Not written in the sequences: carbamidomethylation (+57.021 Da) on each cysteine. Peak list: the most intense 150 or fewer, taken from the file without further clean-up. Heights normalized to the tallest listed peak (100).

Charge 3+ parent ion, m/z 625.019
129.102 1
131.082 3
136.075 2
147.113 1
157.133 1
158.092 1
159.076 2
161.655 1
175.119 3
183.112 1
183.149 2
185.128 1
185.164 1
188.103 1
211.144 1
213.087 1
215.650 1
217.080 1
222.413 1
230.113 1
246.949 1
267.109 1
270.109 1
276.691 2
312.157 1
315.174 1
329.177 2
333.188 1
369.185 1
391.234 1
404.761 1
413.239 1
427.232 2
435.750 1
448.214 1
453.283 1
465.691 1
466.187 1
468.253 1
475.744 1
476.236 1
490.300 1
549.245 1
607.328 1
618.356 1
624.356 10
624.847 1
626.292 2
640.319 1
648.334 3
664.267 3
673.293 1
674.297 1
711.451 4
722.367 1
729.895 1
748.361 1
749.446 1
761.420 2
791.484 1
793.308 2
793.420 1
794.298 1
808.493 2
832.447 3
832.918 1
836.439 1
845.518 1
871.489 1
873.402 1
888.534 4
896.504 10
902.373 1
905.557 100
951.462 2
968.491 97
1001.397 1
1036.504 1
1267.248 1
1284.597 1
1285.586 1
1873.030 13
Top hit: SAADRRPVDPPPVVQLR
Certainty: fairly high
PTMs: none | Molecular formula: C81H137N27O24 | Theoretical neutral mass: 1872.0330 Da | Explained intensity: 78% | Backbone bonds with an ion: 8 of 16 | Residues whose order the peaks leave open: S1-A2, D4-R6, P7-V8, P12-Q15
Annotation:
| m/z | ion |
|---|---|
| 175.119 | y1 |
| 711.451 | y6 |
| 905.557 | y8 |
| 453.283 | y8^2 |
| 159.076 | b2 |
| 230.113 | b3 |
| 329.177 | b6^2 |
| 427.232 | b8^2 |
| 968.491 | b9 |
| 793.420 | b15^2 |
| 158.092 | y1-17 |
| 791.484 | y7-17 |
| 888.534 | y8-17 |
| 640.319 | b6-17 |
| 369.185 | b7-17^2 |
| 836.439 | b8-17 |
| 951.462 | b9-17 |
| 475.744 | b9-18^2 |
| 476.236 | b9-17^2 |
| 131.082 | a2 |
| 1873.030 | parent |
| 213.087 | DP internal |
| 312.157 | PVD internal |
| 391.234 | PPPV internal |
| 468.253 | RPVD internal |
| 490.300 | PPPVV internal |
| 618.356 | PPPVVQ internal |

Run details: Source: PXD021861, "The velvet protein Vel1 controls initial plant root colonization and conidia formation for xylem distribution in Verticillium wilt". Organism: Verticillium dahliae JR2. Recorded for this sample: strain: JR2; material: mycelium; medium: potato dextrose medium; time: 72 h growth; extract: GFP-Trap affinity pull-down. The digesting enzyme was trypsin. The instrument used was Q Exactive HF. The peak lists were processed by MaxQuant, which moves fragments of known charge to their 1+ m/z.